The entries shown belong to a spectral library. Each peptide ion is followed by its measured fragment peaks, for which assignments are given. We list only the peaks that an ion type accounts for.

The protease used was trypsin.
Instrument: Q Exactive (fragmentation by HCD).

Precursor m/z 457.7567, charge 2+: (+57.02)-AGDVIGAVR
[
101.071 -> 100 [a(1)+],
515.329 -> 57 [y(5)+],
86.097 -> 56 [immonium L/I],
402.249 -> 52 [y(4)+],
301.114 -> 50 [b(3)+],
72.082 -> 37 [immonium V],
175.119 -> 31 [y(1)+],
786.444 -> 30 [y(8)+],
186.087 -> 30 [b(2)+],
729.424 -> 29 [y(7)+],
614.398 -> 28 [y(6)+],
158.092 -> 27 [a(2)+],
272.123 -> 8 [GDV internal],
143.118 -> 6 [IG-CO internal],
171.113 -> 3 [IG internal]
]
How sure: 0.85

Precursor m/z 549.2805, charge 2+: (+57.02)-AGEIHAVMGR
[
315.129 -> 100 [b(3)+],
670.345 -> 92 [y(6)+],
86.097 -> 79 [immonium L/I],
175.119 -> 77 [y(1)+],
533.286 -> 74 [y(5)+],
101.071 -> 66 [a(1)+],
186.087 -> 51 [b(2)+],
110.072 -> 48 [immonium H],
335.676 -> 44 [y(6)++],
158.093 -> 30 [a(2)+],
783.429 -> 30 [y(7)+],
102.055 -> 25 [immonium E],
462.249 -> 24 [y(4)+],
485.252 -> 22 [y(9)++],
363.182 -> 21 [y(3)+],
112.087 -> 21 [immonium R-NH3],
84.045 -> 19 [immonium E-H2O],
912.467 -> 19 [y(8)+],
392.221 -> 18 [y(7)++],
232.141 -> 18 [y(2)+],
540.277 -> 15 [precursor-H2O++],
969.494 -> 15 [y(9)+],
636.311 -> 15 [b(6)+],
287.136 -> 15 [a(3)+]
]
How sure: 0.90

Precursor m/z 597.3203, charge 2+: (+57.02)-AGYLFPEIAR
[
186.087 -> 100 [b(2)+],
585.335 -> 96 [y(5)+],
732.403 -> 75 [y(6)+],
86.097 -> 72 [immonium L/I],
349.150 -> 70 [b(3)+],
101.071 -> 63 [a(1)+],
136.076 -> 57 [immonium Y],
845.487 -> 51 [y(7)+],
158.092 -> 28 [a(2)+],
1008.550 -> 25 [y(8)+],
120.081 -> 25 [immonium F],
175.119 -> 21 [y(1)+],
1065.574 -> 18 [y(9)+],
462.235 -> 17 [b(4)+],
321.156 -> 13 [a(3)+],
233.165 -> 10 [LF-CO internal],
102.055 -> 9 [immonium E],
84.045 -> 9 [immonium E-H2O],
359.240 -> 8 [y(3)+],
261.159 -> 8 [LF internal],
249.160 -> 7 [YL-CO internal],
277.155 -> 6 [YL internal],
568.309 -> 6 [y(5)-NH3+],
434.241 -> 4 [a(4)+],
488.283 -> 4 [y(4)+],
157.133 -> 4 [IA-CO internal],
293.172 -> 3 [y(5)++],
246.154 -> 3 [y(2)+],
129.066 -> 3 [b(1)+],
715.378 -> 3 [y(6)-NH3+],
185.128 -> 3 [IA internal]
]
How sure: 0.90

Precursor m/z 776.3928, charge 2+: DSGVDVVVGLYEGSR
[
979.519 -> 100 [y(9)+],
781.383 -> 94 [y(7)+],
880.453 -> 80 [y(8)+],
242.077 -> 31 [b(3)-H2O+],
1078.587 -> 27 [y(10)+],
175.119 -> 25 [y(1)+],
260.087 -> 24 [b(3)+],
611.278 -> 21 [y(5)+],
331.162 -> 20 [a(4)+],
555.242 -> 20 [b(6)-H2O+],
456.172 -> 17 [b(5)-H2O+],
724.364 -> 16 [y(6)+],
359.157 -> 15 [b(4)+],
319.173 -> 11 [y(3)+],
654.310 -> 10 [b(7)-H2O+],
136.076 -> 9 [immonium Y],
185.055 -> 9 [b(2)-H2O+],
448.214 -> 7 [y(4)+],
262.152 -> 7 [y(2)+]
]
How sure: 0.90